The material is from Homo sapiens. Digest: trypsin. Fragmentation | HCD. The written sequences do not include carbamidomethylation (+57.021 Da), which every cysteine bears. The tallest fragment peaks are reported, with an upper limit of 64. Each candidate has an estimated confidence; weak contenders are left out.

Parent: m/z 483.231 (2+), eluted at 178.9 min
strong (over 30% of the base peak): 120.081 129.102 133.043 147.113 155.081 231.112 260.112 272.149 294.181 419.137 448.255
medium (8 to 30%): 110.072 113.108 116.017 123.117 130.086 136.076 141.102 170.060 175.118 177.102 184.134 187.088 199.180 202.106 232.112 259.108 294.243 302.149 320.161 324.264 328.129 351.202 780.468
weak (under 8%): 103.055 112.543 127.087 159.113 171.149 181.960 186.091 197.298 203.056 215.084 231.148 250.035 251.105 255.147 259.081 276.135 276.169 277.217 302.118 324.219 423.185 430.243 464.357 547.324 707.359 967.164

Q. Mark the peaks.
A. 120.081: F immonium | 127.087: PG-CO internal | 129.102: y1-H2O | 130.086: y1-NH3 | 133.043: C(cam) immonium | 147.113: y1 | 155.081: PG internal | 231.112: a2 | 259.108: b2 | 276.169: y2-H2O | 294.181: y2 | 302.149: PGF internal | 351.202: y3 | 419.137: b3 | 430.243: y4-H2O | 448.255: y4 | 547.324: y5 | 707.359: y6

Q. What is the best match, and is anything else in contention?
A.
* (-17.03)-QFCVPGFK (very high)